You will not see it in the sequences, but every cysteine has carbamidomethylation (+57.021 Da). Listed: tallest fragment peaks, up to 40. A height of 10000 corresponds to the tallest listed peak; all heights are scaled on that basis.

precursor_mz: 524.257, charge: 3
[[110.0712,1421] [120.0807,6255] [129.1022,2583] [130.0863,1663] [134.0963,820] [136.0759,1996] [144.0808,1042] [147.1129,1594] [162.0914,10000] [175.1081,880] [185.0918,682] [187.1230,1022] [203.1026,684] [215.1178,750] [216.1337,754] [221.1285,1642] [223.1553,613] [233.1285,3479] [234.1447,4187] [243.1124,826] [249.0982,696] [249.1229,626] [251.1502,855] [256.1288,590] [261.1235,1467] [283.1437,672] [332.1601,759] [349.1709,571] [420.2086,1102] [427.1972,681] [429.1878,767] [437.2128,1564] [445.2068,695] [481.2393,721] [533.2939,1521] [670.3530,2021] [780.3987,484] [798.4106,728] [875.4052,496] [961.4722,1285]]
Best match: (ac)-FATTFYQHLADSK (prob. 0.99)
Modifications: acetylation on the N-terminus | Formula: C73H103N17O22 | Theoretical neutral mass: 1569.7464 Da | Explained intensity: 88% | Bonds covered: 9 of 12 | Neutral mass: 1569.749 Da | Residues the ladder does not order: F1-A2, T3-F5
Ion assignments:
[[110.0712,1421] [immonium H] [120.0807,6255] [immonium F] [129.1022,2583] [y1-H2O] [130.0863,1663] [y1-NH3] [134.0963,820] [?] [136.0759,1996] [immonium Y] [144.0808,1042] [?] [147.1129,1594] [y1] [162.0914,10000] [a1] [175.1081,880] [internal TT-CO] [185.0918,682] [internal TT-H2O] [187.1230,1022] [?] [203.1026,684] [internal TT] [215.1178,750] [?] [216.1337,754] [y2-H2O] [221.1285,1642] [internal TF-CO] [223.1553,613] [internal HL-CO] [233.1285,3479] [a2] [234.1447,4187] [y2] [243.1124,826] [b2-H2O] [249.0982,696] [?] [249.1229,626] [internal TF] [251.1502,855] [internal HL] [256.1288,590] [?] [261.1235,1467] [b2] [283.1437,672] [?] [332.1601,759] [?] [349.1709,571] [y3] [420.2086,1102] [y4] [427.1972,681] [?] [429.1878,767] [internal YQH] [437.2128,1564] [internal HLAD] [445.2068,695] [b4-H2O] [481.2393,721] [y8^2+] [533.2939,1521] [y5] [670.3530,2021] [y6] [780.3987,484] [y7-H2O] [798.4106,728] [y7] [875.4052,496] [?] [961.4722,1285] [y8]]

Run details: The origin of the sample is Homo sapiens. Experimental condition: clinical group: histologically normal; time: adult; material: testis; extract: SDS-PAGE gel protein fractionation; method: gel fractionation, LTQ Orbitrap Elite; fraction: 13. The digest was prepared with trypsin. The experiment used HCD for fragmentation.